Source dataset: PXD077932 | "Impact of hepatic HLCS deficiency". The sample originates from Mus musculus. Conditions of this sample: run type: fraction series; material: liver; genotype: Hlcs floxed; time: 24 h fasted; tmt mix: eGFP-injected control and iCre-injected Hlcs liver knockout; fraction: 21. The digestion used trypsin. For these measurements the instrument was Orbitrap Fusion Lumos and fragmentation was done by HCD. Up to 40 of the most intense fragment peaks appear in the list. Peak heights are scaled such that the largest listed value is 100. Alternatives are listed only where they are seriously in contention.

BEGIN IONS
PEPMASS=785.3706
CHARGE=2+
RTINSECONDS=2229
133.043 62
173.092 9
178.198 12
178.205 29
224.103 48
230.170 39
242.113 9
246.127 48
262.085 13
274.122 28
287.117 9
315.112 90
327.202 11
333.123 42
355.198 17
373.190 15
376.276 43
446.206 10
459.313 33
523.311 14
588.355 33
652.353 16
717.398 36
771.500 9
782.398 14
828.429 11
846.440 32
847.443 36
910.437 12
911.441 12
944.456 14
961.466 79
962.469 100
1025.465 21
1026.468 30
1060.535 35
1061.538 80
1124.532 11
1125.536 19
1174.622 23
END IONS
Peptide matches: {"ATC[Carbamidomethyl]LVDEEEM[Oxidation]K[TMT6plex]": "confident, 99%"}
Precursor error: +0.1 ppm
Matched intensity: 54%
Cleavages seen: 8 of 10
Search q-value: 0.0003
Source protein: Inter-alpha-trypsin inhibitor heavy chain H1 (Itih1, Q61702)
Precursor neutral mass: 1568.727 Da
Interpreted peaks: 376.276 [y1] | 523.311 [y2] | 652.353 [y3] | 910.437 [y5] | 1025.465 [y6] | 1124.532 [y7] | 173.092 [b2] | 333.123 [b3] | 446.206 [b4] | 459.313 [y2-CH4SO] | 588.355 [y3-CH4SO] | 717.398 [y4-CH4SO] | 846.440 [y5-CH4SO] | 961.466 [y6-CH4SO] | 1060.535 [y7-CH4SO] | 315.112 [b3-H2O] | 373.190 [C[Carbamidomethyl]LV internal] | 133.043 [imm C(cam)] | 230.170 [cleaved tag] | 911.441 [y5 M+1]